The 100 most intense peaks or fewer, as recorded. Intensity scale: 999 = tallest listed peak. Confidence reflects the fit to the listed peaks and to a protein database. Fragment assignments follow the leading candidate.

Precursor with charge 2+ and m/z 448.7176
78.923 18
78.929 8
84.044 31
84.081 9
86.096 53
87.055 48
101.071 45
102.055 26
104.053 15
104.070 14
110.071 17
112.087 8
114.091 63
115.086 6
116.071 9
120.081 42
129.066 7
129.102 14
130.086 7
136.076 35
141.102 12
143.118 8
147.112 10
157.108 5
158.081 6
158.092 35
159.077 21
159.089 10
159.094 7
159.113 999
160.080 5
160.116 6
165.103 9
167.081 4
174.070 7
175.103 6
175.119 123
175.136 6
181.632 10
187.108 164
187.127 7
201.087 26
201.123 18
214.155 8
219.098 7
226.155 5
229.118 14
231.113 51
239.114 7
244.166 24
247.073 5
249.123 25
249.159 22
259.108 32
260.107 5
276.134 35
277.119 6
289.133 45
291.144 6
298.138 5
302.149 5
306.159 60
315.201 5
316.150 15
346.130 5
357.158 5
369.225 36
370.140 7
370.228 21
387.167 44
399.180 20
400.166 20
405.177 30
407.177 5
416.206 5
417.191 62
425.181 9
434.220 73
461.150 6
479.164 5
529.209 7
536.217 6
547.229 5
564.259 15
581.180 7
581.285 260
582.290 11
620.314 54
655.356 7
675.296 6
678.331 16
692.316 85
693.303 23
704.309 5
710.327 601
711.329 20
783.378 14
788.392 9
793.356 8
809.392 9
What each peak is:
175.119  y1+
306.159  y2+
434.220  y3+
581.285  y4+
291.144  y4++
710.327  y5+
809.392  y6+
187.108  b2+
316.150  b3+
157.108  y1-H2O+
158.092  y1-NH3+
289.133  y2-NH3+
416.206  y3-H2O+
417.191  y3-NH3+
564.259  y4-NH3+
692.316  y5-H2O+
693.303  y5-NH3+
298.138  b3-H2O+
704.309  b6-H2O+
159.113  a2+
201.123  internal-VE-CO
229.118  internal-VE
249.123  internal-EF-CO
259.108  internal-EF-H2O
260.107  internal-QM
276.134  internal-FQ
277.119  internal-EF
387.167  internal-EFQ-H2O
405.177  internal-EFQ
407.177  internal-FQM
536.217  internal-EFQM
84.044  immonium E-H2O
101.071  immonium Q
102.055  immonium E
104.053  immonium M
112.087  immonium R-NH3
120.081  immonium F
159.094  y1-NH3+ isotope
160.116  a2+ isotope
582.290  y4+ isotope
711.329  y5+ isotope
Suggested sequence: SVEFQMR (99%)
Mods: none
Calculated monoisotopic mass: 895.4222 Da
Precursor error: -1.7 ppm
Intensity explained: 78%
Precursor neutral mass: 895.421 Da
Order taken from the database: none

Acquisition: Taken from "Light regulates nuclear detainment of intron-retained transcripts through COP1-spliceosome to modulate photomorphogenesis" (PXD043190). Organism(s): Arabidopsis thaliana. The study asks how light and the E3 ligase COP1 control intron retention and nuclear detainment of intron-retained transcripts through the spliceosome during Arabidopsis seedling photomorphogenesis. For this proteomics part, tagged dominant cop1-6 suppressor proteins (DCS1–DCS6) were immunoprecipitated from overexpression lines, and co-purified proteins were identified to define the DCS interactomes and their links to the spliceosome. The sample: genotype: DCS3 overexpression (HA tag); treatment: immunoprecipitation bait DCS3 (HA tag). Proteolysis was carried out with trypsin. MS/MS on Orbitrap Fusion, fragmentation by HCD.